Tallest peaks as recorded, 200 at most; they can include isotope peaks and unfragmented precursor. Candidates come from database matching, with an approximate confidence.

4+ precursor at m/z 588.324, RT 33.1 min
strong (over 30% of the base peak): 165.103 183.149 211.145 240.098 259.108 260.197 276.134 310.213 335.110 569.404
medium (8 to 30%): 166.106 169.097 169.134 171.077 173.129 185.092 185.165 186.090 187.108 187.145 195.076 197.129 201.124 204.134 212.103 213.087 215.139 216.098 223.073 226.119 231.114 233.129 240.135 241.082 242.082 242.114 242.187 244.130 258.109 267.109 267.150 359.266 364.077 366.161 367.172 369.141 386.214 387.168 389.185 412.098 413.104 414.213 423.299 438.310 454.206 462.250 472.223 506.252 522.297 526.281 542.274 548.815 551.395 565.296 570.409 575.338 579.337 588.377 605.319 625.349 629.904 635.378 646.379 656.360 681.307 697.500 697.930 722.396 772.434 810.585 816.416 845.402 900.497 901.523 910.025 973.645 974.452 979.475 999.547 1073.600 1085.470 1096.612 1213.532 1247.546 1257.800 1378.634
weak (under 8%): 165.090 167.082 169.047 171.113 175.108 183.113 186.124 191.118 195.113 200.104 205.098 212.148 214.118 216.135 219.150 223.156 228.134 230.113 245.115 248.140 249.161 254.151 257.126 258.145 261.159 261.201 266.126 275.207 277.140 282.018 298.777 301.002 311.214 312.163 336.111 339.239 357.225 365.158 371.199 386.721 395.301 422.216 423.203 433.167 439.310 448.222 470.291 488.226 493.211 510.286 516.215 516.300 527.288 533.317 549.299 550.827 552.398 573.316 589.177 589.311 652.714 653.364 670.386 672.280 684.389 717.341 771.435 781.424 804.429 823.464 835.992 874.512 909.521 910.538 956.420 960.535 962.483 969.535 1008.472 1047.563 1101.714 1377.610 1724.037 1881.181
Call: FQEQFFEHGVQYLKPLVLK (confident)
Modified residues: none | Explained intensity: 17% | Bonds covered: 12 of 18 | From protein: RNA polymerase, sigma-54 (Sigma N) factor (rpoN, A0A0K2G9L8) | Measured neutral mass: 2349.267 Da
Interpreted peaks:
- y2-H2O, 242.187
- a2, 248.140
- b2-NH3, 259.108
- y2, 260.197
- y2+i, 261.201
- b2, 276.134
- b2+i, 277.140
- y3, 359.266
- b3-H2O, 387.168
- b4-NH3, 516.215
- y5, 569.404
- y5+i, 570.409
- y6, 697.500
- y12^2, 697.930
- y7, 810.585
- y14^2, 835.992
- y15^2, 909.521
- y15^2+i, 910.025
- b7, 956.420
- y8, 973.645
- y9, 1101.714
- y11, 1257.800
- b11, 1377.610

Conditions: organism=Nitrospira moscoviensis. Sample details: strain: M-1; genome: NZ_CP011801.1; material: cells; medium: NOB mineral salts medium with nitrite; setting: membrane bioreactor, steady state; extract: membrane protein fraction (DDM solubilised). Proteins were cut into peptides with trypsin. Recorded on Q Exactive.